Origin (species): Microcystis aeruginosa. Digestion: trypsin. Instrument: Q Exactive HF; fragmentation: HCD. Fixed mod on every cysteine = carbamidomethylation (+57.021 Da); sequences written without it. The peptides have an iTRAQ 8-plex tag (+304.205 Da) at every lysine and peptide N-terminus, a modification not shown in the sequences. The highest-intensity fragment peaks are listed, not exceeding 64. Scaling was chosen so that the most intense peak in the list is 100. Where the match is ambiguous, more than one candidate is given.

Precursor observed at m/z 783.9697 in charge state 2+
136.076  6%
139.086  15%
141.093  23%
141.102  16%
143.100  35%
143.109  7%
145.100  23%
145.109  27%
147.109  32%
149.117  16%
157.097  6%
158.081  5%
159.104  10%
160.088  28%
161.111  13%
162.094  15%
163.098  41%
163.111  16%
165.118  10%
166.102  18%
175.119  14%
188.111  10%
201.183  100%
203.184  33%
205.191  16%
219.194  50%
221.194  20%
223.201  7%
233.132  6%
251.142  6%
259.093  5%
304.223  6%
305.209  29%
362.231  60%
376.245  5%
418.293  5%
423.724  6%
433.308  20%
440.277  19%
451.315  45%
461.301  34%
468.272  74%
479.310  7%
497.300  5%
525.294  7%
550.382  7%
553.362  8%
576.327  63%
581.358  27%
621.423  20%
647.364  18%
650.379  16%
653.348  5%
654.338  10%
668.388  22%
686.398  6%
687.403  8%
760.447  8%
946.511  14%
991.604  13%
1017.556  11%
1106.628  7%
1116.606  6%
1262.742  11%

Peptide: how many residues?
10 residues.

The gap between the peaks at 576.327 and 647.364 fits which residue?
The separation is 71.037, consistent with alanine (A) at residue mass 71.037.

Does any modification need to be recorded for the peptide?
Yes. To report: deamidation on N3.

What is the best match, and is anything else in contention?
GVN(+0.98)ALADAVK (very high)

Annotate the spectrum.
451.315 y1; 550.382 y2; 621.423 y3; 991.604 y7; 1106.628 y8; 362.231 b1; 461.301 b2; 576.327 b3; 647.364 b4; 760.447 b5; 946.511 b7; 1017.556 b8; 1116.606 b9; 433.308 a2; 305.209 whole tag